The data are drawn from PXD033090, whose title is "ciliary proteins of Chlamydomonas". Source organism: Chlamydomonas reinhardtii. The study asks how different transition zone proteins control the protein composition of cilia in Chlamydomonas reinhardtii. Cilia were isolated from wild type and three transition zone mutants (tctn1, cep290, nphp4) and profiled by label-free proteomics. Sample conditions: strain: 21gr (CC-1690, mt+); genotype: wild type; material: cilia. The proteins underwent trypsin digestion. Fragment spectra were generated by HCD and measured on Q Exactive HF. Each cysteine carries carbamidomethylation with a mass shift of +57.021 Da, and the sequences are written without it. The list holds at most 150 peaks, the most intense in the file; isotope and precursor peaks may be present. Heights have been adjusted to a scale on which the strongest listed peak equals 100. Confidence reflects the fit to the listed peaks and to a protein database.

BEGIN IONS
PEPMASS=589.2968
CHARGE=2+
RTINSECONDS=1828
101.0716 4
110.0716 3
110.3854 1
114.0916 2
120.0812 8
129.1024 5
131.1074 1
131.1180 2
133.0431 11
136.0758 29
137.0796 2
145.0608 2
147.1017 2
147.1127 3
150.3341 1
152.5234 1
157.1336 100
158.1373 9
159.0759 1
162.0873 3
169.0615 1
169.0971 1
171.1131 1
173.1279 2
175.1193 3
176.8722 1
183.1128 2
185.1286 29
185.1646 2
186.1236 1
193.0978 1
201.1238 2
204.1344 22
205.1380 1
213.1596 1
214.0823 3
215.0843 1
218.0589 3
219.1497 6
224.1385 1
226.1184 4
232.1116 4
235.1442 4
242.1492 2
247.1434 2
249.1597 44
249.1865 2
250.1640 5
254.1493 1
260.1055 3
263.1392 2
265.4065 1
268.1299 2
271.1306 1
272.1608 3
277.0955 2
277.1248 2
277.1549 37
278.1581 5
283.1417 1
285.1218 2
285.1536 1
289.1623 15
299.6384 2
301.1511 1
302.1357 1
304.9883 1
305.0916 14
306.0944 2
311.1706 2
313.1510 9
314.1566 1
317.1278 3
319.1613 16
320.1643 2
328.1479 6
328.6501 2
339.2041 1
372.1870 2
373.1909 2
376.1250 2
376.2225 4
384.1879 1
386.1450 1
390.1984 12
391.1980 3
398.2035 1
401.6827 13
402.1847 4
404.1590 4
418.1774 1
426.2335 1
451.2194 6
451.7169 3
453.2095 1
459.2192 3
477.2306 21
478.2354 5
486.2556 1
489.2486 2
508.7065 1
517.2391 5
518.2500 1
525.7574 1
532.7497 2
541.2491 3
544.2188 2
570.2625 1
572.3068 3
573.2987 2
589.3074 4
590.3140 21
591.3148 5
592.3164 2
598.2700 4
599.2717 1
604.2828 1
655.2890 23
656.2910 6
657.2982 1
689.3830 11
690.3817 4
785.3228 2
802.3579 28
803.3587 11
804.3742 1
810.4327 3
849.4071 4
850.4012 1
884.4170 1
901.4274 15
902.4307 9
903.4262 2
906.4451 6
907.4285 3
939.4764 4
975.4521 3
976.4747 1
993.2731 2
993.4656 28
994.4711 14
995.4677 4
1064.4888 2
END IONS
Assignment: AISGCVLSADGK
Estimated confidence: near certain
Modifications: only the fixed ones
Formula: C48H84N14O18S
Theoretical neutral mass: 1176.5809 Da
Precursor mass error: -1.5 ppm
Backbone bonds with an ion: 9 of 11
Explained peaks:
129.1024: y(1)-H2O
133.0431: immonium C(cam)
145.0608: int. SG
147.1127: y(1)
157.1336: a(2)
158.1373: a(2) isotope
159.0759: int. SA
173.1279: int. IS-CO
183.1128: int. IS-H2O
185.1286: b(2)
185.1646: int. VL-CO
186.1236: y(2)-H2O
201.1238: int. IS
204.1344: y(2)
205.1380: y(2) isotope
213.1596: int. VL
218.0589: int. GC
232.1116: int. CV-CO
254.1493: b(3)-H2O
260.1055: int. CV
272.1608: b(3)
301.1511: y(3)-H2O
302.1357: y(3)-NH3
305.0916: int. SGC
306.0944: int. SGC isotope
311.1706: b(4)-H2O
317.1278: int. GCV
319.1613: y(3)
320.1643: y(3) isotope
372.1870: y(4)-H2O
373.1909: int. CVL
390.1984: y(4)
391.1980: y(4) isotope
404.1590: int. SGCV
418.1774: int. ISGC
459.2192: y(5)-H2O
477.2306: y(5)
478.2354: y(5) isotope
572.3068: y(6)-H2O
689.3830: y(7)
690.3817: y(7) isotope
849.4071: y(8)
975.4521: y(10)-H2O
993.4656: y(10)
994.4711: y(10) isotope
995.4677: y(10) 2nd isotope